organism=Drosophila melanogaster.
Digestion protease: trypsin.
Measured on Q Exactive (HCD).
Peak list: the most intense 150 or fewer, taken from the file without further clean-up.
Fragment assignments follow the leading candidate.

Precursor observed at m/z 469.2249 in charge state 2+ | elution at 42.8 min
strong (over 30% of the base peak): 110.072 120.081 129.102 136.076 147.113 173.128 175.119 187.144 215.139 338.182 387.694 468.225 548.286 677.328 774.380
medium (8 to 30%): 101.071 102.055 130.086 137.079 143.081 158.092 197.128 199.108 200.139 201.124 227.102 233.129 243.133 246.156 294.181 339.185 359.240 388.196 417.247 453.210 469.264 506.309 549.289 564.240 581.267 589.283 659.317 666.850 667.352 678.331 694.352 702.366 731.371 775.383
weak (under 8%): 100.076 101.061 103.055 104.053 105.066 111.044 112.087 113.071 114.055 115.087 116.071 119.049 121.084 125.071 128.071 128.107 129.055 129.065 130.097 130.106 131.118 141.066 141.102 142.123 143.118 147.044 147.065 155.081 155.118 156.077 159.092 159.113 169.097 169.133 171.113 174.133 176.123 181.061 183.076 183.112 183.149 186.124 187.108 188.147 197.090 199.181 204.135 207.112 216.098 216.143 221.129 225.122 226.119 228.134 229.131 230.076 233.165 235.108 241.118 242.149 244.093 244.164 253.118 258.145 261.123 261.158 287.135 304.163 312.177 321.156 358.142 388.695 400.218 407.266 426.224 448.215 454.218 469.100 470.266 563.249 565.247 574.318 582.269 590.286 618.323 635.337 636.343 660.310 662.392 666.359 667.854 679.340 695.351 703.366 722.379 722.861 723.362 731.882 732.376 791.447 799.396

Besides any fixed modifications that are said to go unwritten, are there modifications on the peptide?
No, nothing to report.

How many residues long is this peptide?
Length: 7 residues.

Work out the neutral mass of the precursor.
With 1.00728 as the proton mass, (m/z − 1.00728) × 2 = 936.435 Da.

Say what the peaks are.
175.119  y1
304.163  y2
417.247  y3
548.286  y4
677.328  y5
774.380  y6
387.694  y6^2+
261.123  b2
158.092  y1-NH3
287.135  y2-NH3
400.218  y3-NH3
659.317  y5-H2O
233.129  a2
358.142  int. PEM
102.055  E immonium
104.053  M immonium
112.087  R-NH3 immonium
136.076  Y immonium
137.079  Y immonium isotope
176.123  y1 isotope
388.196  y6^2+ isotope
388.695  y6^2+ 2nd isotope
549.289  y4 isotope
678.331  y5 isotope
679.340  y5 2nd isotope
775.383  y6 isotope

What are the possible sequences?
YPEMLER (confidence 99%)

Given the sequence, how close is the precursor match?
Referenced to the computed m/z of 469.2260, the error is -2.4 ppm.